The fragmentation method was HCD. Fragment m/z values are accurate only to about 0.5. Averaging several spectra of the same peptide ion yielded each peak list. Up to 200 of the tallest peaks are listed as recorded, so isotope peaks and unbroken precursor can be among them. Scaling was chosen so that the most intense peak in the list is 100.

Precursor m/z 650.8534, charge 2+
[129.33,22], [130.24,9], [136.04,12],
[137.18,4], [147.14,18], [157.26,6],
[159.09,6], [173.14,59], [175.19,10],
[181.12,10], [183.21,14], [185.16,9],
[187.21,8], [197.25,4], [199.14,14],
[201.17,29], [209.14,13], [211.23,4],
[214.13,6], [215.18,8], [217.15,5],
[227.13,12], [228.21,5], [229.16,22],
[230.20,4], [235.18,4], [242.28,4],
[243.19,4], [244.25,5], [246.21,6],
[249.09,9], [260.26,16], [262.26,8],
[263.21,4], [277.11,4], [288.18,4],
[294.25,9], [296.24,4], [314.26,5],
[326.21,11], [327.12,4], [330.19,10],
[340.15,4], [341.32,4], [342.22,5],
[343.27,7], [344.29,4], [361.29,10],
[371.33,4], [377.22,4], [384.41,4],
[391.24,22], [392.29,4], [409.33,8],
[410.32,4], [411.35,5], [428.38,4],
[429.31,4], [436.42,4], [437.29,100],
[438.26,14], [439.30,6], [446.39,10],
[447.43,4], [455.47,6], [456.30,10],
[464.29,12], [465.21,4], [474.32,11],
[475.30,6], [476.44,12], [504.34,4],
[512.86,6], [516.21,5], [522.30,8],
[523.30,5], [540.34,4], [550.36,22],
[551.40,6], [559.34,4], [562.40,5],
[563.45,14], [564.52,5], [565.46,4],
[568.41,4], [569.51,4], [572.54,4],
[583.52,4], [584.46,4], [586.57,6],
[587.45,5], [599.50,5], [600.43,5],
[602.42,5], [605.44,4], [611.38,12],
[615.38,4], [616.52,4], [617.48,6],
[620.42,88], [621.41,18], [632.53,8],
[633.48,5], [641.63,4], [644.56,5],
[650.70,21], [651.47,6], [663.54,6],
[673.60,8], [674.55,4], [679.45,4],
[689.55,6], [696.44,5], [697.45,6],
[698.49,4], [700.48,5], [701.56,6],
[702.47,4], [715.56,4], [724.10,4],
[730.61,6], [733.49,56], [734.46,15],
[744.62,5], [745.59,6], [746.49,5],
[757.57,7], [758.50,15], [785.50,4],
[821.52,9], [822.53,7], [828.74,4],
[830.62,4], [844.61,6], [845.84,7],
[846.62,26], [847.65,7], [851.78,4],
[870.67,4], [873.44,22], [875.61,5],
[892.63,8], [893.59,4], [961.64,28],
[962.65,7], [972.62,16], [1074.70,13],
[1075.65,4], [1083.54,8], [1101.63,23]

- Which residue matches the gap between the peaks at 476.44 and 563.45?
  The observed gap, 87.01, agrees with the residue mass of serine (S), 87.03.

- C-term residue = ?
  The residue is lysine (K).

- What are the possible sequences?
  1. EPLDLLGSSEIK, 99%

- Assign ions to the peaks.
  y1 = 147.14, y2 = 260.26, y4 = 476.44, y5 = 563.45, y6 = 620.42, y7 = 733.49, y8 = 846.62, y9 = 961.64, y10 = 1074.70, b2 = 227.13, b5 = 568.41, y2-H2O = 242.28, y3-H2O = 371.33, y6-H2O = 602.42, b2-H2O = 209.14, b4-H2O = 437.29, b5-H2O = 550.36, b6-H2O = 663.54, a2 = 199.14, a5 = 540.34, b4-H2O isotope = 438.26, b5-H2O isotope = 551.40, y5 isotope = 564.52, y6 isotope = 621.41, y7 isotope = 734.46, y8 isotope = 847.65, y9 isotope = 962.65, y10 isotope = 1075.65

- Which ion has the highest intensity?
  The m/z 437.29 peak is b4-H2O, meaning the first 4 residues (EPLD), charge 1+ after loss of water.